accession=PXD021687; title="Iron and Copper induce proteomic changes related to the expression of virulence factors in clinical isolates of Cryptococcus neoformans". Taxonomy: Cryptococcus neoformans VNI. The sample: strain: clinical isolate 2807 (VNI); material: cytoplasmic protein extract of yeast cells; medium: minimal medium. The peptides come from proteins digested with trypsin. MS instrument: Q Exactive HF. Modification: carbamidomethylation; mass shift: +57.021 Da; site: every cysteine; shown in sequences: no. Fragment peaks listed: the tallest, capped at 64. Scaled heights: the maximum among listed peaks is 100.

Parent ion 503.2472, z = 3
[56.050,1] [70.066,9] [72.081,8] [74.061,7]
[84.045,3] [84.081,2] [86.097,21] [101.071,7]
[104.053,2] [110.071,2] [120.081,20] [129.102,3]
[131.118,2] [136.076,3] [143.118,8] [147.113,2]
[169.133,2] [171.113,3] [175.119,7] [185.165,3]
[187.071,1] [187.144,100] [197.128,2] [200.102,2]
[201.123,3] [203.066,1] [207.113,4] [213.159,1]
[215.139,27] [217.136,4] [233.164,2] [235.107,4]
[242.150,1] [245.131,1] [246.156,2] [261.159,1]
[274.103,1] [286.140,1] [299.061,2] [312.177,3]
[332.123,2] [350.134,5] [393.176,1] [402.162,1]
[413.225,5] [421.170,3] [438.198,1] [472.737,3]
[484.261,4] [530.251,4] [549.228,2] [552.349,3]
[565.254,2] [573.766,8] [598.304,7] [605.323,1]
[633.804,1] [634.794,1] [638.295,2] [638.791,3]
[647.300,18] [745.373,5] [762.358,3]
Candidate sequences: {"TLFSDAQFNATHR": "very strong, 99%"}
Explained intensity: 79%
Peak annotations: 175.119 -> y1, 312.177 -> y2, 413.225 -> y3, 484.261 -> y4, 598.304 -> y5, 745.373 -> y6, 472.737 -> y8++, 530.251 -> y9++, 573.766 -> y10++, 647.300 -> y11++, 215.139 -> b2, 565.254 -> y10-NH3++, 638.295 -> y11-H2O++, 638.791 -> y11-NH3++, 197.128 -> b2-H2O, 74.061 -> a1, 187.144 -> a2, 187.071 -> int(DA), 200.102 -> int(AQ), 203.066 -> int(SD), 207.113 -> int(FS-CO), 233.164 -> int(LF-CO), 235.107 -> int(FS), 261.159 -> int(LF), 274.103 -> int(SDA), 332.123 -> int(FSD-H2O), 350.134 -> int(FSD), 402.162 -> int(SDAQ), 421.170 -> int(FSDA), 84.045 -> Q-NH3 immonium, 86.097 -> L/I immonium, 101.071 -> Q immonium, 110.071 -> H immonium, 120.081 -> F immonium